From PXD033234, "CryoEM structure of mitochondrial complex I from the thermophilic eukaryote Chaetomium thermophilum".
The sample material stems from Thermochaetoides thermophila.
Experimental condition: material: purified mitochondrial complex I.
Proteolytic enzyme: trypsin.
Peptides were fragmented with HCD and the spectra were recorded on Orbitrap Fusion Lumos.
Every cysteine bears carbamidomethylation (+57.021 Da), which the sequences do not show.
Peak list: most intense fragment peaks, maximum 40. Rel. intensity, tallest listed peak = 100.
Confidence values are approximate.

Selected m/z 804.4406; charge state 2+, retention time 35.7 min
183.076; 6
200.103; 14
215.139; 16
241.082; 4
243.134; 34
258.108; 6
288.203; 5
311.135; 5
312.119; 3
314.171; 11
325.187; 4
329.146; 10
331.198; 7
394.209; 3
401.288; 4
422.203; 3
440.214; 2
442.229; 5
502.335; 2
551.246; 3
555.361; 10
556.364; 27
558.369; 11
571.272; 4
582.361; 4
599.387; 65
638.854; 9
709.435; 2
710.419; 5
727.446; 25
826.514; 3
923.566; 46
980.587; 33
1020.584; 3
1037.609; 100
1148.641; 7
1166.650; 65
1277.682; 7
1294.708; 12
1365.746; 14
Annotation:
- y_2, 288.203
- y_3, 401.288
- y_4, 502.335
- y_5, 599.387
- y_6, 727.446
- y_7, 826.514
- y_8, 923.566
- y_9, 980.587
- y_10, 1037.609
- y_11, 1166.650
- y_12, 1294.708
- y_13, 1365.746
- b_2, 243.134
- b_3, 314.171
- b_4, 442.229
- b_5, 571.272
- y_5-NH3, 582.361
- y_6-H2O, 709.435
- y_6-NH3, 710.419
- y_10-NH3, 1020.584
- y_11-H2O, 1148.641
- y_12-NH3, 1277.682
- y_12-H2O(2+), 638.854
- a_2, 215.139
- AQ internal, 200.103
- QE internal, 258.108
- EAQ-H2O internal, 311.135
- PVQ internal, 325.187
- EAQ internal, 329.146
Best hit: LEAQEGGPVQPTLIR
Est. probability: 99%
Error: -0.8 ppm; Taxon: Chaetomium thermophilum; Observed mass: 1606.867 Da; Order not shown by the fragments: L1-E2, I14-R15